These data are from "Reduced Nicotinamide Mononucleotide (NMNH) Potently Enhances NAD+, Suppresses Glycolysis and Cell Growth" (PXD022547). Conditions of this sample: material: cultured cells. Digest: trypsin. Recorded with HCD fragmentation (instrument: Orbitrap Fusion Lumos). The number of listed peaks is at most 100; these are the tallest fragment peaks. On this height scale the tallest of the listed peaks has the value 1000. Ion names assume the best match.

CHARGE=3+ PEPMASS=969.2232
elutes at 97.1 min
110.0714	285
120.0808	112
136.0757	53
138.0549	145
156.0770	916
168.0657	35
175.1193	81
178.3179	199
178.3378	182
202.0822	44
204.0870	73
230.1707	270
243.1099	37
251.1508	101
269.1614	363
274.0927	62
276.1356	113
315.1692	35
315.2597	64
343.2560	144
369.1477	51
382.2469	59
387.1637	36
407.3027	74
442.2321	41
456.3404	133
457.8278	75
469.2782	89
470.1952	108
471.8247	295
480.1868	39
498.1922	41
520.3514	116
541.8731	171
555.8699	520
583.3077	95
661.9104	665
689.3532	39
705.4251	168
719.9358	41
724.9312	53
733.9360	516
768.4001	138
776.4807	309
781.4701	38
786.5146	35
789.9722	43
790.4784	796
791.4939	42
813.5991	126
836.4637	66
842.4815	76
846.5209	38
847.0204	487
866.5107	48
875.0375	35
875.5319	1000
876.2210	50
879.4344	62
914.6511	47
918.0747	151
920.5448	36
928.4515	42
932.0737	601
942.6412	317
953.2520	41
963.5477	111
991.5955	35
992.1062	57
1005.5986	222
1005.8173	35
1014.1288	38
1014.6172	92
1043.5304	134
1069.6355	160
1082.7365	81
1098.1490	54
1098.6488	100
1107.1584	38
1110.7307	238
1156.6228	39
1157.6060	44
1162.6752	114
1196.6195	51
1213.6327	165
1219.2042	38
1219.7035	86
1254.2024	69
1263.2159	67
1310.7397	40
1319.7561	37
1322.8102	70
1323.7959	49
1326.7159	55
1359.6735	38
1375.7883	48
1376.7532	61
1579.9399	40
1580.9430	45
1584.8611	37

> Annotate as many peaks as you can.
156.08 [y1]; 269.16 [y2]; 382.25 [y3]; 469.28 [y4]; 768.40 [y7]; 1043.53 [y9]; 1156.62 [y10]; 1213.63 [y11]; 1326.72 [y12]; 343.26 [b1]; 456.34 [b2]; 813.60 [b3]; 407.30 [b3²⁺]; 942.64 [b4]; 471.82 [b4²⁺]; 520.35 [b5²⁺]; 1110.73 [b6]; 555.87 [b6²⁺]; 1322.81 [b8]; 661.91 [b8²⁺]; 705.43 [b9²⁺]; 733.94 [b10²⁺]; 1579.94 [b11]; 790.48 [b11²⁺]; 847.02 [b12²⁺]; 875.53 [b13²⁺]; 932.07 [b14²⁺]; 1005.60 [b15²⁺]; 1069.64 [b16²⁺]; 1098.15 [b17²⁺]; 1219.20 [b19²⁺]; 1375.79 [b22²⁺]; 251.15 [y2-H2O]; 879.43 [y8-NH3]; 1196.62 [y11-NH3]; 724.93 [b10-H2O²⁺]; 781.47 [b11-H2O²⁺]; 1254.20 [b20-NH3²⁺]; 1310.74 [b21-NH3²⁺]; 315.26 [a1]; 914.65 [a4]; 1082.74 [a6]; 963.55 [precursor-NH3³⁺]; 202.08 [internal-NS]; 243.11 [internal-QN]; 276.14 [internal-FQ]; 315.17 [internal-NSL]; 387.16 [internal-GQNS]; 583.31 [internal-PDSGLL]; 110.07 [Imm-H]; 120.08 [Imm-F]; 230.17 [cleaved tag]; 1098.65 [b17²⁺ M+1]; 1219.70 [b19²⁺ M+1]; 1580.94 [b11 M+1]

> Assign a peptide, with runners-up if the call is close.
{"(+229.16)-LIK(+229.16)EPAPDSGLLGLFQGQNSLLH": "99%"}

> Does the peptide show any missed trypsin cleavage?
The sequence shows 1: after K3.

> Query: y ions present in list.
y1, y2, y3, y4, y7, y9, y10, y11 and y12.

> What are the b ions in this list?
b1, b2, b3, b4, b5, b6, b8, b9, b10, b11, b12, b13, b14, b15, b16, b17, b19 and b22.